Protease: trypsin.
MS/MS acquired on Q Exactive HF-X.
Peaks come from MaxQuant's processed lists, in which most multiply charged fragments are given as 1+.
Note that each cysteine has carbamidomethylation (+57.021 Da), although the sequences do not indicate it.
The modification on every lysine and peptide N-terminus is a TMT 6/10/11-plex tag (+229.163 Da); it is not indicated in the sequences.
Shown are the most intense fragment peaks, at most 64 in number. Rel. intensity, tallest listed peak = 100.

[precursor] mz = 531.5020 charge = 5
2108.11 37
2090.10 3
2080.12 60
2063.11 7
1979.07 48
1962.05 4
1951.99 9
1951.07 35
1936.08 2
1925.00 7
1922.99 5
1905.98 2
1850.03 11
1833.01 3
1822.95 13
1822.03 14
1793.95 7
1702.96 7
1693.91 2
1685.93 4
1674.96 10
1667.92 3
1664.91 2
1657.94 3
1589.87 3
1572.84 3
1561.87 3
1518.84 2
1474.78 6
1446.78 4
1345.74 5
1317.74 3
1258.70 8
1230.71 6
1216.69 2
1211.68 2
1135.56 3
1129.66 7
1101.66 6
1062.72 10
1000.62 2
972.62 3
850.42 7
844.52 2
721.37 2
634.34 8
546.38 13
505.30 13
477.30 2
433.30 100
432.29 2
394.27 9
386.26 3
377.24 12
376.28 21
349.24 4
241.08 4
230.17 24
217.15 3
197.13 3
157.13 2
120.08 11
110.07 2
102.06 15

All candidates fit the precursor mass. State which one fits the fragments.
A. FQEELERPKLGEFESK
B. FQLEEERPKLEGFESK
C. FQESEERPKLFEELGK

Choice C (FQESEERPKLFEELGK).

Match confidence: 0.99
What each peak is: imm(E) = 102.06, imm(F) = 120.08, y2++ = 217.15, intact tag = 230.17, a1+ = 349.24, y1+ = 376.28, b1+ = 377.24, y2+ = 433.30, a2+ = 477.30, b2+ = 505.30, y3+ = 546.38, b3+ = 634.34, b4+ = 721.37, int(PKLFE) = 844.52, b5+ = 850.42, b7+ = 1135.56, a9+ = 1561.87, b9-NH3+ = 1572.84, b9+ = 1589.87, a10+ = 1674.96, b10-NH3+ = 1685.93, b10+ = 1702.96, a11+ = 1822.03, b11-NH3+ = 1833.01, b11+ = 1850.03, a12+ = 1951.07, b12-NH3+ = 1962.05, b12+ = 1979.07, a13+ = 2080.12, b13-H2O+ = 2090.10, b13+ = 2108.11